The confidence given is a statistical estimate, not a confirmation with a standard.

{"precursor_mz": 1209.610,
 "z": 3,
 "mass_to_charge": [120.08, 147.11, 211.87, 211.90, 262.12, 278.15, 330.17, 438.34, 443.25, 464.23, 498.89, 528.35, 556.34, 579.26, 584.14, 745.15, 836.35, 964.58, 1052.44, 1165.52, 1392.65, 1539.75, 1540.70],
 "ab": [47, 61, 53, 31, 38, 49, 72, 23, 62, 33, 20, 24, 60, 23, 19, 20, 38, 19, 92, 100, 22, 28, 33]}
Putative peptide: LTDLILQENVNVMFATTALFNLLTDAGEDWMK
Match confidence: fairly high, 90%
Mods: none
Calculated mass: 3625.8048 Da
Intensity explained: 72%
Backbone bonds with an ion: 11 of 31
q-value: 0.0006
From protein: Surfactin synthase subunit 3 (srfAC, Q08787)
Taxon: Bacillus subtilis
Observed mass: 3625.808 Da
Identified fragments:
147.11 y1+ +K
278.15 y2+ +M
464.23 y3+ +W
579.26 y4+ +D
836.35 y7+ +AGE
1052.44 y9+ +TD
1165.52 y10+ +L
1392.65 y12+ +NL
330.17 b3+ +LTD
443.25 b4+ +L
556.34 b5+ +I
262.12 int FN
120.08 Imm-F

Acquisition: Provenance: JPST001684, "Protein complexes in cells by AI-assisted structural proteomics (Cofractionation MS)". Derived from Bacillus subtilis subsp. subtilis str. 168. Experimental condition: strain: 168. Protein digestion was performed with trypsin. Measurements were performed with Q Exactive as the instrument.